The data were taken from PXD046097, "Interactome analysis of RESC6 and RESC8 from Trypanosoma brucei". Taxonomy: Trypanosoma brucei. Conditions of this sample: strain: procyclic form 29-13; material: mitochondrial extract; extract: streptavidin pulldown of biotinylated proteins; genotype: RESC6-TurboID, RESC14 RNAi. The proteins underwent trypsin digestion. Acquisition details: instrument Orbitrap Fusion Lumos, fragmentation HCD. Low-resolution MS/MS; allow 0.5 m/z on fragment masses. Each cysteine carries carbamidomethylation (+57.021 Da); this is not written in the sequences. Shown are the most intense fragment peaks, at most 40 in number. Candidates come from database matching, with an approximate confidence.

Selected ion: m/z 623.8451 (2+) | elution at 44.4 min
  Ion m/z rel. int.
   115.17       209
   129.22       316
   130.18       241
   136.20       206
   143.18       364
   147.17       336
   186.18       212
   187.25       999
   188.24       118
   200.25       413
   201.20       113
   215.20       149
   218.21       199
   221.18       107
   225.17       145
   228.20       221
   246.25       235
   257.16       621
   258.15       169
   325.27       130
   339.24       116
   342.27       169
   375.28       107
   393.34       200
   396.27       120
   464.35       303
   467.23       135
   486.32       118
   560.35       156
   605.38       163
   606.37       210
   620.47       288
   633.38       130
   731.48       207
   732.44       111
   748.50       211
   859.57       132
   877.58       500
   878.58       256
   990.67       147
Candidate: AANIEQGVAFVK
Confidence: 0.99
Modifications: none
Mass error: +3.1 ppm
Explained intensity: 53%
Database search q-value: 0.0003
Protein's organism: Trypanosoma brucei
Neutral mass: 1245.676 Da
Matched peaks:
| m/z | ion |
|---|---|
| 115.17 | a2+ |
| 129.22 | y1-H2O+ |
| 143.18 | b2+ |
| 147.17 | y1+ |
| 228.20 | y2-H2O+ |
| 246.25 | y2+ |
| 257.16 | b3+ |
| 342.27 | a4+ |
| 375.28 | y3-H2O+ |
| 393.34 | y3+ |
| 464.35 | y4+ |
| 620.47 | y6+ |
| 731.48 | y7-NH3+ |
| 732.44 | y7-NH3+ isotope |
| 748.50 | y7+ |
| 859.57 | y8-H2O+ |
| 877.58 | y8+ |
| 878.58 | y8+ isotope |
| 990.67 | y9+ |